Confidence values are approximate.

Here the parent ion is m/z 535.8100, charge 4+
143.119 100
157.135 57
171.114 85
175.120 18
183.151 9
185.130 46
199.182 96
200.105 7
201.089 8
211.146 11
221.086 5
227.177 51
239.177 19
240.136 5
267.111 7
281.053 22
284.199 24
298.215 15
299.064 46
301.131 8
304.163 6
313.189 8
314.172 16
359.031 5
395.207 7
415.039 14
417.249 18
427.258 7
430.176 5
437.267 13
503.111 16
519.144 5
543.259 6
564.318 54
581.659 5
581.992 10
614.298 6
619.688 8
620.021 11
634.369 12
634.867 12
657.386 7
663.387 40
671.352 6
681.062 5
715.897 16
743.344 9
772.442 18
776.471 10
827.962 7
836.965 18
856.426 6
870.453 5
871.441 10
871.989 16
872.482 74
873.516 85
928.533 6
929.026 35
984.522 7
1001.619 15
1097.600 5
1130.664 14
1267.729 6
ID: VAILAQ(deam)LYHEKPLVFLER
Confidence: 98%
Lower-ranked matches: none found
Modified residues: deamidation on Q6 | Theoretical neutral mass: 2139.2092 Da | Precursor error: +0.8 ppm | Bonds covered: 17 of 17 | Protein match: Coiled-coil domain-containing protein 97 (CCDC97, Q96F63) | Protein's organism: Homo sapiens | Order taken from the database: none
Matched peaks: a2 at 143.119, internal-AI-CO at 157.135, b2 at 171.114, y1 at 175.120, internal-PL-CO at 183.151, internal-AI at 185.130, internal-IL-CO at 199.182, internal-AQ(deam) at 201.089, internal-PL at 211.146, internal-IL at 227.177, internal-HE at 267.111, b3 at 284.199, internal-AIL at 298.215, internal-YH at 301.131, y2 at 304.163, internal-LAQ(deam) at 314.172, internal-HEK at 395.207, y3 at 417.249, internal-ILAQ(deam) at 427.258, internal-YHE at 430.176, y7 2+ at 437.267, internal-Q(deam)LYH at 543.259, y4 at 564.318, y14 3+ at 581.992, y15 3+ at 619.688, y15 3+ M+1 at 620.021, y10 2+ at 634.369, y10 2+ M+1 at 634.867, y16 3+ at 657.386, y5 at 663.387, y17 3+ at 681.062, y11 2+ at 715.897, y12 2+ at 772.442, y6 at 776.471, y13-H2O 2+ at 827.962, y13 2+ at 836.965, y14 2+ at 872.482, b8 at 873.516, y15 2+ at 929.026, y8 at 1001.619, y9 at 1130.664

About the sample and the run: Taxon: Homo sapiens. Cleaved with trypsin. The method of fragmentation was HCD.